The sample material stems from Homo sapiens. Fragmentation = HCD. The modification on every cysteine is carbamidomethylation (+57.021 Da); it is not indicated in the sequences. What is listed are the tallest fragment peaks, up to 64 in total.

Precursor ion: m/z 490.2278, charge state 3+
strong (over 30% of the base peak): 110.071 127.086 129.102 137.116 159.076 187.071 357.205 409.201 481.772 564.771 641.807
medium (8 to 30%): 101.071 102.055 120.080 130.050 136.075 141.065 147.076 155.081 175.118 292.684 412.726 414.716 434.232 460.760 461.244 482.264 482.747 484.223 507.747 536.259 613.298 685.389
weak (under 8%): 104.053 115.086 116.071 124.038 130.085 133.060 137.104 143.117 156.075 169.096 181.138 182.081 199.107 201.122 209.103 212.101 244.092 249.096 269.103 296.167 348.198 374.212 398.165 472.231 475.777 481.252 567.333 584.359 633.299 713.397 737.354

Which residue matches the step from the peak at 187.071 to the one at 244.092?
The match is glycine (G): gap 57.021, residue mass 57.021.

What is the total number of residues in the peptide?
The peptide is 15 residues long.

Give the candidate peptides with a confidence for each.
GEGPGGADDEGPVRR
ID confidence: confident, 99%

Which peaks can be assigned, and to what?
564.771 [y11^2+], 357.205 [y6^2+], 409.201 [y12^3+], 159.076 [a2], 641.807 [y13^2+], 127.086 [internal-GP-CO], 187.071 [b2], 414.716 [y7^2+], 175.118 [y1], 292.684 [y5^2+], 536.259 [y10^2+], 613.298 [y12^2+], 155.081 [internal-GP], 102.055 [immonium E], 484.223 [parent-H2O^3+], 507.747 [y9^2+], 212.101 [internal-GPG], 633.299 [y13-NH3^2+], 713.397 [y6], 472.231 [y8^2+], 584.359 [y5], 244.092 [b3], 398.165 [b5], 567.333 [y5-NH3], 348.198 [y6-H2O^2+]